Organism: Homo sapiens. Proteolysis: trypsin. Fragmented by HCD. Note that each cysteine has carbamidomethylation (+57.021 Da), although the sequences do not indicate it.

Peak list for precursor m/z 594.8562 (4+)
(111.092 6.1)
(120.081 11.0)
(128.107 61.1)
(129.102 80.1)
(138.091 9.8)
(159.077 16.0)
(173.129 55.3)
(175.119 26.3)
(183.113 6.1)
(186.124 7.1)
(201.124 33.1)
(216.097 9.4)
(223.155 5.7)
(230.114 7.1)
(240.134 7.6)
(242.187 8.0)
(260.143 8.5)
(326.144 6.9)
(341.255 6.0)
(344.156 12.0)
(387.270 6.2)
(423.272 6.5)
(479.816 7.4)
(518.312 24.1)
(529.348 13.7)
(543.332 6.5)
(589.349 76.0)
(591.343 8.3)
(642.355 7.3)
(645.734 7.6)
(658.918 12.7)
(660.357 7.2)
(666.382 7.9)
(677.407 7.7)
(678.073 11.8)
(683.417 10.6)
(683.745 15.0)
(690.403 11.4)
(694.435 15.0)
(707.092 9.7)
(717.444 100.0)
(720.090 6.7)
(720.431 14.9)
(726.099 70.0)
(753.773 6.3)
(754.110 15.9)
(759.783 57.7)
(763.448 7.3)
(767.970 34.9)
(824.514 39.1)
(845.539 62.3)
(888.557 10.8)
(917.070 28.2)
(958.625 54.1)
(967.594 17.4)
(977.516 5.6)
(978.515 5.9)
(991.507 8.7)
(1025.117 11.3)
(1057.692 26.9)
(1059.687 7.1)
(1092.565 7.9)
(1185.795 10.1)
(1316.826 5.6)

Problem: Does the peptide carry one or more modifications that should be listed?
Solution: No.

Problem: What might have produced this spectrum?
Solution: VTGANTGKIFAMKVLKKAMIVR
Match confidence: 99%

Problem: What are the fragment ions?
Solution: 120.081 [imm. F], 159.077 [int TG], 173.129 [a2], 175.119 [y1], 183.113 [b2-H2O], 186.124 [int GK], 201.124 [b2], 216.097 [int NT], 230.114 [int TGA], 240.134 [b3-H2O], 242.187 [int KI], 260.143 [int MK], 341.255 [int KVL], 344.156 [int TGAN], 387.270 [y3], 423.272 [y7²⁺], 479.816 [y8²⁺], 518.312 [y4], 529.348 [y9²⁺], 589.349 [y5], 658.918 [y11²⁺], 660.357 [b13²⁺], 683.417 [y18³⁺], 694.435 [y12²⁺], 707.092 [y19³⁺], 717.444 [y6], 726.099 [y20³⁺], 759.783 [y21³⁺], 767.970 [y13²⁺], 824.514 [y14²⁺], 845.539 [y7], 888.557 [y15²⁺], 917.070 [y16²⁺], 958.625 [y8], 967.594 [y17²⁺], 1057.692 [y9], 1185.795 [y10], 1316.826 [y11]

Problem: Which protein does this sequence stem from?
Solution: Ribosomal protein S6 kinase beta-1 (RPS6KB1, P23443), residues 111 to 132.

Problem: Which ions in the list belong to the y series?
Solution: y1, y3, y4, y5, y6, y7, y8, y9, y10, y11, y12, y13, y14, y15, y16, y17, y18, y19, y20 and y21.